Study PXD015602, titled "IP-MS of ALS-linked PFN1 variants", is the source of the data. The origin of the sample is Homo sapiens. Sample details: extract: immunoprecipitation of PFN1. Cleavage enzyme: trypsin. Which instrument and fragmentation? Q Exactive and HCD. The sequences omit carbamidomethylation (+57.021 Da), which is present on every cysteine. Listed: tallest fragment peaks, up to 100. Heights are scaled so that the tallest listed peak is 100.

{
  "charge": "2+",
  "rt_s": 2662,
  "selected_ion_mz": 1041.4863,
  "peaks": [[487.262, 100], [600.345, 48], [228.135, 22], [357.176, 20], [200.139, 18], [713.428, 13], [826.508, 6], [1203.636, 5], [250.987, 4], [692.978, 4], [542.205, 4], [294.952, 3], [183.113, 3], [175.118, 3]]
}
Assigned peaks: {"y5": 487.262, "y6": 600.345, "b2": 228.135, "b3": 357.176, "a2": 200.139, "y7": 713.428, "y8": 826.508, "y11": 1203.636, "y1": 175.118}
Match: NLEYDDETM[+15.9949]ELILPSGAR
Posterior probability: 0.90
Modifications: oxidation on M9
Intensity explained: 93%
Backbone bonds with an ion: 8 of 17
Species: Homo sapiens
Precursor neutral mass: 2080.958 Da
Stretches of unproven order: N1-L2, Y4-E7, T8-E10, P14-A17